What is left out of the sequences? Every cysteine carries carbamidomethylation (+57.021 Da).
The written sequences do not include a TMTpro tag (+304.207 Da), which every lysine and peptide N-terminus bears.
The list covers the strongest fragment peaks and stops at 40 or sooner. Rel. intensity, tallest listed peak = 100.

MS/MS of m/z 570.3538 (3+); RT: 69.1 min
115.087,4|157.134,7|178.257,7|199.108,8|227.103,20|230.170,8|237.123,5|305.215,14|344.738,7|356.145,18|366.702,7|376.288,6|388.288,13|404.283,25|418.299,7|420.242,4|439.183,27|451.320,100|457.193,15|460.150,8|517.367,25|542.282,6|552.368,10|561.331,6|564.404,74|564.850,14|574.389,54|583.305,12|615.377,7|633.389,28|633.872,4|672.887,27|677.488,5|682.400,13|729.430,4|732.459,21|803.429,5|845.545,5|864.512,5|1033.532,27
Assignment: ISQVLGNEIK [very strong, 99%]
Modifications: only the fixed ones
Formula: C64[13C]14H135N15[15N]4O22
Error: +0.9 ppm
Backbone bonds with an ion: 6 of 9
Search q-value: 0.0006
Source protein: Tumor protein p53-inducible protein 11 (Trp53i11, Q4QQM4)
Position in protein: 44-53
Order not fixed by the main ion series: S2-Q3, G6-E8
Annotation: 451.320 y1+ +K; 564.404 y2+ +I; 864.512 y5+ +GNE; 418.299 b1+ +I; 633.389 b3+ +SQ; 732.459 b4+ +V; 845.545 b5+ +L; 615.377 b3-H2O+; 305.215 cleaved tag

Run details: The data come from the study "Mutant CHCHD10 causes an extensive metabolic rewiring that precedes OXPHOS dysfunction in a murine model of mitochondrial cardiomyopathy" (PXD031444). The sample was sourced from Mus musculus. Sample conditions: material: heart. Peptides were generated by digestion with trypsin. Peptides were fragmented with HCD and the spectra were recorded on Orbitrap Fusion Lumos.